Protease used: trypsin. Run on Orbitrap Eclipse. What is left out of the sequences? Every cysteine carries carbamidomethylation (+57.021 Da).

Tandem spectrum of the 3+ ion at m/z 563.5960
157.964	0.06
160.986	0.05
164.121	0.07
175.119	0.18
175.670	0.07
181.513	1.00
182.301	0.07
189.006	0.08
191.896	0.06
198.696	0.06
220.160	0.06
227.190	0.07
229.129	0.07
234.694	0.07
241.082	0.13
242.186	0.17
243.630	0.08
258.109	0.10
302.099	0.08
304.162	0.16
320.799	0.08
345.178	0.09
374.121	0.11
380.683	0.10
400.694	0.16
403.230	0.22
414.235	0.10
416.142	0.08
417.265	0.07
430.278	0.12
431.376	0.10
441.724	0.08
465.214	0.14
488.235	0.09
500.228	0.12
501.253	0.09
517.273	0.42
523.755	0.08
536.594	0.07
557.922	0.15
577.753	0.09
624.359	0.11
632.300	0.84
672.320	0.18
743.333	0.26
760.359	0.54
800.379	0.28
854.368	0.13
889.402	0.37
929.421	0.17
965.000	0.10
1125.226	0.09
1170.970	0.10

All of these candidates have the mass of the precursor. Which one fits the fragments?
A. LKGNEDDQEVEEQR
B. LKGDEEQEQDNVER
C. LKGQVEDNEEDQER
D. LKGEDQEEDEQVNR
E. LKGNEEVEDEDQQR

Final answer: B, LKGDEEQEQDNVER. Matched b and y fragment ions: 2 for A, 15 for B, 3 for C, 9 for D and 2 for E.

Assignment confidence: high, 99%
Peak annotations: [(175.119, "y1"), (304.162, "y2"), (403.230, "y3"), (517.273, "y4"), (632.300, "y5"), (760.359, "y6"), (380.683, "y6^2+"), (889.402, "y7"), (242.186, "b2"), (414.235, "b4"), (672.320, "b6"), (800.379, "b7"), (400.694, "b7^2+"), (929.421, "b8"), (465.214, "b8^2+"), (743.333, "y6-17"), (500.228, "y8-18^2+"), (577.753, "b10-18^2+"), (557.922, "parent-17^3+"), (258.109, "int(EQ)"), (302.099, "int(GDE)"), (374.121, "int(DEE)")]